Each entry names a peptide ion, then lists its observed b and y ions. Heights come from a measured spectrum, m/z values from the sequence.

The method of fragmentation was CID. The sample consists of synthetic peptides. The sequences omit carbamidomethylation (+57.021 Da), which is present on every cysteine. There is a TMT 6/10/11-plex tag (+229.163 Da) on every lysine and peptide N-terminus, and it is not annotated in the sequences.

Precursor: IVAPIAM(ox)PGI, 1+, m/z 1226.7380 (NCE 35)
1095.643	6 = b9+
1038.622	2 = b8+
941.569	100 = b7+
884.491	2 = y9+
794.534	71 = b6+
785.423	9 = y8+
723.497	31 = b5+
714.385	20 = y7+
610.413	6 = b4+
513.360	38 = b3+
442.323	16 = b2+
343.254	2 = b1+

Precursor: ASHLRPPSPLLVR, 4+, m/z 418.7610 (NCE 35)
699.925	3 = b11++
643.383	17 = b10++
597.408	17 = y5+
586.841	14 = b9++
574.369	34 = y10++
538.314	100 = b8++
525.298	9 = b3+
517.827	17 = y9++
500.355	31 = y4+
466.952	6 = b11+++
457.945	9 = y12+++
446.272	6 = b6++
439.777	3 = y8++
429.257	14 = b10+++
397.745	6 = b5++
391.250	31 = y7++
388.239	26 = b2+
387.271	86 = y3+
359.212	69 = b8+++
345.554	6 = y9+++
330.201	6 = b7+++
299.208	49 = y5++
274.187	17 = y2+
263.153	14 = b3++
175.119	9 = y1+

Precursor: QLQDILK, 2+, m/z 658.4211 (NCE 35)
958.613	36 = y6+
940.567	22 = b6+
845.529	22 = y5+
827.482	23 = b5+
717.471	21 = y4+
714.398	98 = b4+
602.444	100 = y3+
599.371	18 = b3+
489.360	28 = y2+
471.313	23 = b2+
376.276	36 = y1+
359.239	5 = y4++
358.229	34 = b1+

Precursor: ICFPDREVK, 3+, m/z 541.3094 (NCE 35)
862.433	48 = b5+
760.488	2 = y4+
747.406	4 = b4+
650.353	29 = b3+
640.337	32 = y8++
623.826	6 = b8++
604.387	23 = y3+
574.292	12 = b7++
560.322	12 = y7++
509.771	16 = b6++
503.285	13 = b2+
486.787	4 = y6++
475.344	27 = y2+
380.748	100 = y4++
376.276	27 = y1+
343.254	8 = b1+

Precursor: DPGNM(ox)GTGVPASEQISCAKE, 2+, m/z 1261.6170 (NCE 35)
1909.920	1 = y16+
1786.848	1 = b16+
1762.884	6 = y15+
1705.863	2 = y14+
1699.816	4 = b15+
1604.815	10 = y13+
1586.732	2 = b14+
1547.794	3 = y12+
1458.673	4 = b13+
1448.725	100 = y11+
1351.672	2 = y10+
1329.631	1 = b12+
1280.635	10 = y9+
1242.599	1 = b11+
1193.603	5 = y8+
1188.090	8 = b19++
1089.522	15 = y19++
1074.509	33 = b9+
1064.561	9 = y7+
975.440	6 = b8+
936.502	7 = y6+
918.419	3 = b7+
823.418	18 = y5+
817.371	1 = b6+
760.350	2 = b5+
736.386	5 = y4+
613.314	6 = b4+
576.355	3 = y3+
505.318	4 = y2+

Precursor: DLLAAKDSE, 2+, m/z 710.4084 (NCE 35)
1075.620	9 = y8+
962.536	9 = y7+
849.452	16 = y6+
778.414	10 = y5+
642.402	10 = b4+
636.882	10 = b8++
593.366	100 = b7++
571.365	15 = b3+
535.852	12 = b6++
458.281	10 = b2+
345.197	14 = b1+

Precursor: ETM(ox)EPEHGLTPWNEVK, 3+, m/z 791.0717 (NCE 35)
1370.646	4 = b10+
1272.715	8 = y9+
1269.598	3 = b9+
1215.693	4 = y8+
1102.609	20 = y7+
1099.493	8 = b7+
1007.001	1 = y15++
1001.562	100 = y6+
998.470	8 = b15++
962.434	13 = b6+
948.935	12 = b14++
904.509	7 = y5+
884.414	7 = b13++
882.960	2 = y13++
827.393	5 = b12++
818.438	9 = y12++
769.912	79 = y11++
736.339	11 = b4+
734.353	2 = b11++
718.430	16 = y4+
705.391	6 = y10++
685.827	27 = b10++
636.861	2 = y9++
635.303	23 = b9++
608.350	1 = y8++
607.296	4 = b3+
604.387	10 = y3+
578.761	42 = b8++
551.808	4 = y7++
550.250	15 = b7++
501.285	8 = y6++
475.344	11 = y2+
376.276	11 = y1+
359.213	2 = b1+

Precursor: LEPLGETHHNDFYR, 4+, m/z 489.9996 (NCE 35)
851.379	1 = y6+
743.347	3 = y12++
714.321	1 = y5+
694.821	9 = y11++
682.434	4 = b4+
638.279	100 = y10++
622.335	1 = b9++
609.768	6 = y9++
600.278	9 = y4+
569.350	21 = b3+
545.247	7 = y8++
485.251	3 = y3+
472.297	25 = b2+
463.550	1 = y11+++
453.240	2 = b10+++
426.193	13 = y6++
406.848	1 = y9+++
363.834	1 = y8+++
343.254	2 = b1+

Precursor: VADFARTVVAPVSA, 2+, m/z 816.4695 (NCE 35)
1455.852	3 = b12+
1303.700	29 = y13+
1259.731	65 = b10+
1232.663	15 = y12+
1188.694	32 = b9+
1117.636	84 = y11+
1089.625	11 = b8+
990.557	3 = b7+
970.568	7 = y10+
899.531	5 = y9+
889.509	4 = b6+
771.946	43 = b13++
743.430	2 = y8+
733.408	7 = b5+
728.430	100 = b12++
678.896	68 = b11++
662.371	7 = b4+
642.382	1 = y7+
630.369	71 = b10++
616.835	11 = y12++
594.851	30 = b9++
545.316	18 = b8++
543.314	1 = y6+
515.303	76 = b3+
495.782	5 = b7++
444.245	9 = y5+
400.276	7 = b2+
373.208	14 = y4+
329.239	14 = b1+

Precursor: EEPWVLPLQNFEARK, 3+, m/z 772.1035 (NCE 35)
1711.889	3 = b12+
1543.916	2 = y11+
1444.847	11 = y10+
1331.763	44 = y9+
1321.735	2 = b9+
1234.711	2 = y8+
1193.677	2 = b8+
1121.626	7 = y7+
1080.593	41 = b7+
993.568	8 = y6+
983.540	42 = b6+
978.549	38 = y14++
970.017	23 = b14++
914.028	100 = y13++
879.525	3 = y5+
870.456	43 = b5+
865.501	11 = y12++
732.457	5 = y4+
722.927	26 = y10++
666.385	75 = y9++
617.859	2 = y8++
603.414	8 = y3+
585.308	7 = b3+
561.317	4 = y7++
532.377	1 = y2+
497.288	4 = y6++
488.255	74 = b2+
440.266	3 = y5++
376.276	12 = y1+
359.213	26 = b1+
302.211	10 = y3++

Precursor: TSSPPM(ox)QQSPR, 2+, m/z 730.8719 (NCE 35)
1130.526	2 = y10+
956.462	6 = y8+
699.387	100 = b5+
505.282	6 = b3+
418.250	2 = b2+